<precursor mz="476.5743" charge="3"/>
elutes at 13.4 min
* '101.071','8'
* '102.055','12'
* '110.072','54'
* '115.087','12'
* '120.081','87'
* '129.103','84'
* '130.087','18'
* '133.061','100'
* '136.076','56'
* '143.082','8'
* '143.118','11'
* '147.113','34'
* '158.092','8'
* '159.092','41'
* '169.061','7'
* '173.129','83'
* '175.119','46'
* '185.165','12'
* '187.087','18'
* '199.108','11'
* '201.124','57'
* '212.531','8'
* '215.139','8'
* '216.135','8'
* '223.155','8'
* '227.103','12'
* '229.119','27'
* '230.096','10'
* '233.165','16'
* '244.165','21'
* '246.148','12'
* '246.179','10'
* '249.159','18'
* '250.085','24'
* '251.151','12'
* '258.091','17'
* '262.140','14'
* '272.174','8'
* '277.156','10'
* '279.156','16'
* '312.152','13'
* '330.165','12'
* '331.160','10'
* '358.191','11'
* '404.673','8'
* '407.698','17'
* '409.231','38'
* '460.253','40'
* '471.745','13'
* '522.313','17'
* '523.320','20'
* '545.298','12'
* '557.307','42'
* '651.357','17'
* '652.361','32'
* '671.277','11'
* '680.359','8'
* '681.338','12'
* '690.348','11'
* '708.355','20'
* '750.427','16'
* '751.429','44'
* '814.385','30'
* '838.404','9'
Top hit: EGWIKPC[Carbamidomethyl]PPSTR 0.90
Precursor error: -1.2 ppm
Intensity explained: 18%
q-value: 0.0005
Organism: Saccharomyces cerevisiae
Neutral mass: 1426.701 Da
Peaks accounted for:
* 175.119 = y1
* 557.307 = y5
* 159.092 = Imm-W
* 460.253 = y4
* 814.385 = y7
* 407.698 = y7(2+)
* 279.156 = y5(2+)
* 471.745 = y8(2+)
* 102.055 = a1
* 158.092 = y1-NH3
* 169.061 = b2-H2O

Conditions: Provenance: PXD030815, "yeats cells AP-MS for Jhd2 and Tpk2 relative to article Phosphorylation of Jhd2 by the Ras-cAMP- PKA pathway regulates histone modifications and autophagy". Sample source (organism): Saccharomyces cerevisiae. Conditions of this sample: material: affinity-purified protein complexes from cell lysate; medium: YPD rich medium; time: grown to OD600 1.0; extract: anti-FLAG or IgG bead affinity purification, on-bead trypsin digest. Enzyme used for proteolysis: trypsin. The peptide ions were fragmented by HCD; the mass spectrometer was Q Exactive HF.